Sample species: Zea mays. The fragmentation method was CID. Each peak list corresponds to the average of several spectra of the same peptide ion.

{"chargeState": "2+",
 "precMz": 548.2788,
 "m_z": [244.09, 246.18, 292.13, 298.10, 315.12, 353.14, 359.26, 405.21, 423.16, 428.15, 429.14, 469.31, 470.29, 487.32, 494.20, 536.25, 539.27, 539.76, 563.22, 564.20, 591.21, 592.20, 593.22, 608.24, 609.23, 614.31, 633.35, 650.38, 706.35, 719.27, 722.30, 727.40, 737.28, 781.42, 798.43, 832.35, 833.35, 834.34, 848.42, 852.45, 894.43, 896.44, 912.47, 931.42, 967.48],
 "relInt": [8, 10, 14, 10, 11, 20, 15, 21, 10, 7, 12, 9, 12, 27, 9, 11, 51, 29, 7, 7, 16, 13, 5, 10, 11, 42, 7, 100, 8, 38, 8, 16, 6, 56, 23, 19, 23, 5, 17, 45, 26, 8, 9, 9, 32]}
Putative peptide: QDAMYQLVK, firm
PTMs: none
Elemental formula: C48H78N12O15S
Theoretical neutral mass: 1094.5430 Da
Bond coverage: 7 of 8
Order not fixed by the main ion series: V8-K9
What each peak is: b(2) at 244.09 | y(2) at 246.18 | int(YQ) at 292.13 | b(3)-17 at 298.10 | b(3) at 315.12 | y(3) at 359.26 | int(YQL) at 405.21 | int(MYQ) at 423.16 | b(4)-18 at 428.15 | b(4)-17 at 429.14 | y(4)-18 at 469.31 | y(4)-17 at 470.29 | y(4) at 487.32 | int(AMYQ) at 494.20 | int(MYQL) at 536.25 | p-18^2 at 539.27 | p-17^2 at 539.76 | b(5)-18 at 591.21 | b(5)-17 at 592.20 | b(5) at 609.23 | y(5)-17 at 633.35 | y(5) at 650.38 | b(6)-18 at 719.27 | b(6) at 737.28 | y(6) at 781.42 | b(7)-18 at 832.35 | y(7) at 852.45 | b(8)-18 at 931.42 | y(8) at 967.48